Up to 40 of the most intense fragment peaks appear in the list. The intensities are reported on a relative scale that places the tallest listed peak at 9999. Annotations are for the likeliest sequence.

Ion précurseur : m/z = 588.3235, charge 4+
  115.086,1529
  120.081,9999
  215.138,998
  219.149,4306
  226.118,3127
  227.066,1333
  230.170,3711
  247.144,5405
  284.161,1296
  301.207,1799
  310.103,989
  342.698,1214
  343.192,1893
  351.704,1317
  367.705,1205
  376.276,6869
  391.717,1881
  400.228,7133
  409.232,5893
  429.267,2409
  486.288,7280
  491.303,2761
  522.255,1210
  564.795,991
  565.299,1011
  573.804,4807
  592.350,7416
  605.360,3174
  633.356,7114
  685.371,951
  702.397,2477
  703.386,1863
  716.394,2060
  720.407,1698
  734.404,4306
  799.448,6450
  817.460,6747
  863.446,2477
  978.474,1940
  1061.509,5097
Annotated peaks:
376.276 y1+
491.303 y2+
592.350 y3+
720.407 y4+
817.460 y5+
409.232 y5++
301.207 b1+
429.267 b2+
486.288 b3+
633.356 b4+
734.404 b5+
863.446 b6+
978.474 b7+
1061.509 b8+
702.397 y4-H2O+
703.386 y4-NH3+
351.704 y4-H2O++
799.448 y5-H2O+
400.228 y5-H2O++
716.394 b5-H2O+
605.360 a4+
219.149 int VF-CO
226.118 int PQ
247.144 int VF
120.081 imm F
230.170 tag ion
Putative IDs:
- [+229.1629]-AQGFTEDT[-18.0106]IVFLPQTDK[+229.1629] (prob. 0.85)
Mods: a TMT 6/10/11-plex tag on the N-terminus, dehydration on T8 and a TMT 6/10/11-plex tag on K17
Calculated mass: 2349.2622 Da
Precursor error: +1.1 ppm
Explained intensity: 84%
Backbone bonds with an ion: 13 of 16
Protein's organism: Homo sapiens
Neutral mass: 2349.265 Da

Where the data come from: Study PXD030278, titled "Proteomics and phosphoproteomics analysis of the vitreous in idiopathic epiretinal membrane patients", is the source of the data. Sample source (organism): Homo sapiens. The sample: material: vitreous humor. Proteins were subjected to digestion with trypsin. MS2 spectra: HCD, acquired on Orbitrap Exploris 480.